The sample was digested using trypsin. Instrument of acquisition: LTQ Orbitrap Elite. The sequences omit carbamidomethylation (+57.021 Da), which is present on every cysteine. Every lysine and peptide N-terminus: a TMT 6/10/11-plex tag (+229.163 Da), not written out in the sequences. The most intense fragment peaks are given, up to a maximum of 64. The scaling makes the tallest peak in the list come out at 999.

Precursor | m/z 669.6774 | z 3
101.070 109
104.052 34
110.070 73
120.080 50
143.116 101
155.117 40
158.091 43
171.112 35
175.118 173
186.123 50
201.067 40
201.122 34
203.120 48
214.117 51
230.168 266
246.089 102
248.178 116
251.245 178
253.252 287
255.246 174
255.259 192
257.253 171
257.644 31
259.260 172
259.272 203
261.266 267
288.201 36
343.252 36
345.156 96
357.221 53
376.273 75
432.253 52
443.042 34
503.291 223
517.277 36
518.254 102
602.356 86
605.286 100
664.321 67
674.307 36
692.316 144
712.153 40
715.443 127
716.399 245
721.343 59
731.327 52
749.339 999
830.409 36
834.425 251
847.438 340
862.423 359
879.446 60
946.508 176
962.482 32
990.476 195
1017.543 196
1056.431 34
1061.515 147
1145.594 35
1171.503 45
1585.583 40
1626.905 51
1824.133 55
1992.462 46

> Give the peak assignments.
y1 +R	175.118
y2 +I	288.201
y4 +GS	432.253
y5 +A	503.291
y6 +V	602.356
y7 +N	716.399
y8 +M	847.438
y9 +V	946.508
y10 +A	1017.543
y11 +Q	1145.594
b2 +QC	518.254
b3 +S	605.286
b4 +S	692.316
b5 +G	749.339
b6 +L	862.423
b7 +Q	990.476
b8 +A	1061.515
y1-NH3	158.091
y3-H2O	357.221
y8-NH3	830.409
b4-H2O	674.307
b5-H2O	731.327
a4	664.321
a5	721.343
a6	834.425
a7	962.482
int(GL-CO)	143.116
int(GL)	171.112
int(NV-CO)	186.123
int(SI)	201.122
int(NV)	214.117
int(MN)	246.089
int(VMN)	345.156
imm Q	101.070
imm M	104.052
tag ion	230.168

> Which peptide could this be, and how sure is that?
1) QCSSGLQAVMNVAGSIR (prob. 0.99)